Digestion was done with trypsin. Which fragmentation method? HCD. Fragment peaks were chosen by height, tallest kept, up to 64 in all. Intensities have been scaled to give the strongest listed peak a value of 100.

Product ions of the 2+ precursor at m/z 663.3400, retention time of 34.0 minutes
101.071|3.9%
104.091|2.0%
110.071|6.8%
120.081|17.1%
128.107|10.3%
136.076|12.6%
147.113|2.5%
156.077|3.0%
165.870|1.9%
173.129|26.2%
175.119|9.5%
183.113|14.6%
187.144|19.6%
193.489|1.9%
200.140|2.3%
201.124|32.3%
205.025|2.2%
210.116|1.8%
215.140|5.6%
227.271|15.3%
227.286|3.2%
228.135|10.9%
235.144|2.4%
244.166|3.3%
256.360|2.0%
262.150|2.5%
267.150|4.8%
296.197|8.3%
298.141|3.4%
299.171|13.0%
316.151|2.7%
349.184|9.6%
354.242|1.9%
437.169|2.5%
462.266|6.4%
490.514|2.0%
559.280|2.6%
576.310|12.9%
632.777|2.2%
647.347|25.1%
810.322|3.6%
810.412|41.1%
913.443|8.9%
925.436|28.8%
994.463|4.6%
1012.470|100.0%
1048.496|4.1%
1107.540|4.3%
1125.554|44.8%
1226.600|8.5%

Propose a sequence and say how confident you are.
VTISDYANISSR
Confidence: 99%

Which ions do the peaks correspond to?
175.119	y1
262.150	y2
349.184	y3
462.266	y4
576.310	y5
647.347	y6
810.412	y7
925.436	y8
1012.470	y9
1125.554	y10
1226.600	y11
201.124	b2
559.280	y5-NH3
994.463	y9-H2O
1107.540	y10-H2O
183.113	b2-H2O
296.197	b3-H2O
173.129	a2
187.144	int. TI-CO
200.140	int. NI-CO
215.140	int. TI
228.135	int. NI
298.141	int. ISD-H2O
299.171	int. ANI
316.151	int. ISD
437.169	int. SDYA
136.076	immonium Y